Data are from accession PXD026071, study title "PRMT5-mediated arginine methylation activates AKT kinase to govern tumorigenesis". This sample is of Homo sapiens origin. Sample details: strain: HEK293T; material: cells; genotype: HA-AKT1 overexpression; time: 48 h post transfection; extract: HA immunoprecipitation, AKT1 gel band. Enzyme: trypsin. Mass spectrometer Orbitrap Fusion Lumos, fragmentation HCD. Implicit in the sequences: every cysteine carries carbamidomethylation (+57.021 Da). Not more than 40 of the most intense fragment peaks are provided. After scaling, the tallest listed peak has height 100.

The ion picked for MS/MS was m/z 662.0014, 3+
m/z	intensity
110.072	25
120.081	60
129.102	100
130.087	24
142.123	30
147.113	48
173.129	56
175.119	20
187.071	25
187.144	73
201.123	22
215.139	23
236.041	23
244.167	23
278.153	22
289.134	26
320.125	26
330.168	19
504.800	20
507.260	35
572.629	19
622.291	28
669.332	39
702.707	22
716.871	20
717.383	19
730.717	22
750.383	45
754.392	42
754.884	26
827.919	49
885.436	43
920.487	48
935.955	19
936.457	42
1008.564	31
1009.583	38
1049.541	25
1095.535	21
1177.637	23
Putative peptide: ITDFGLCKEGIKDGATMK (99%)
Formula: C85H142N22O28S2 | Calculated monoisotopic mass: 1982.9805 Da | Matched intensity: 65% | Bonds covered: 13 of 17 | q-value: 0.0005 | Source protein: RAC-alpha serine/threonine-protein kinase (AKT1, P31749) | Position in protein: 290-307 | Neutral mass: 1982.982 Da
Fragment ions: imm. F = 120.081; y1-H2O = 129.102; y1-NH3 = 130.087; y1 = 147.113; internal-EG = 187.071; a2 = 187.144; b2 = 215.139; y2 = 278.153; internal-CK = 289.134; internal-DFG = 320.125; b3 = 330.168; y5 = 507.260; y6 = 622.291; y12++ = 669.332; y13-H2O++ = 716.871; y7 = 750.383; y14++ = 754.392; y15++ = 827.919; y16++ = 885.436; y9 = 920.487; y17++ = 935.955; y10 = 1049.541; y11 = 1177.637